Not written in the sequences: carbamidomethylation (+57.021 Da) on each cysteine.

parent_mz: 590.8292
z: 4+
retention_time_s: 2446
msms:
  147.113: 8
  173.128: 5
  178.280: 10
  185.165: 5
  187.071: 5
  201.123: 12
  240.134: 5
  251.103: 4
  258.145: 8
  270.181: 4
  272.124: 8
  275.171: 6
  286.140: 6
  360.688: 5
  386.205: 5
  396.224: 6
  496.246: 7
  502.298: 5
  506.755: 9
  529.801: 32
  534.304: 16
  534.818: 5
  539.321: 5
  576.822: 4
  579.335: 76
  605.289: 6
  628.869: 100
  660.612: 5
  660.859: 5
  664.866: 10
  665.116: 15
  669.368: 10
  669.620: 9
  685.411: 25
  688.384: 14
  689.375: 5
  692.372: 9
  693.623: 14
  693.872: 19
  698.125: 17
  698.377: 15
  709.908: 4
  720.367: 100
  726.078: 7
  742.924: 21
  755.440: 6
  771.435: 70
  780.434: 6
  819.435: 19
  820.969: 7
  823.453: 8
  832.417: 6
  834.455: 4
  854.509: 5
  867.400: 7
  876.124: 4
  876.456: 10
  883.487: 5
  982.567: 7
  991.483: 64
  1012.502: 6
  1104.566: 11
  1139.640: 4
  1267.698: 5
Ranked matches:
- TRYIGEVGDIVVGRITEVQQK, probability 99%
PTMs: none | Precursor mass error: +0.7 ppm | Explained intensity: 67% | Bonds covered: 11 of 20 | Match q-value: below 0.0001 | Taxon: Homo sapiens | Observed mass: 2359.288 Da | Order not fixed by the main ion series: T1-I4, G5-E6, G13-E17, V18-Q19
Peak identities:
ion	m/z
y1	147.113
internal GE	187.071
y2-NH3	258.145
internal VGD	272.124
y2	275.171
internal GEV	286.140
b6++	360.688
y3-NH3	386.205
b9++	496.246
y4	502.298
y9++	529.801
b4	534.304
y10++	579.335
y11++	628.869
y12++	685.411
a6	692.372
b6	720.367
y13++	742.924
y14++	771.435
b7	819.435
y15++	820.969
b8	876.456
b9	991.483
b10	1104.566

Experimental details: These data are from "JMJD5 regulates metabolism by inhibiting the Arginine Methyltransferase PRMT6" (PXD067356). Organisms in this study: Homo sapiens and Mus musculus. The sample: genotype: JMJD5 catalytically dead mutant. Proteolysis: trypsin. Data were collected with HCD fragmentation on Orbitrap Fusion Lumos.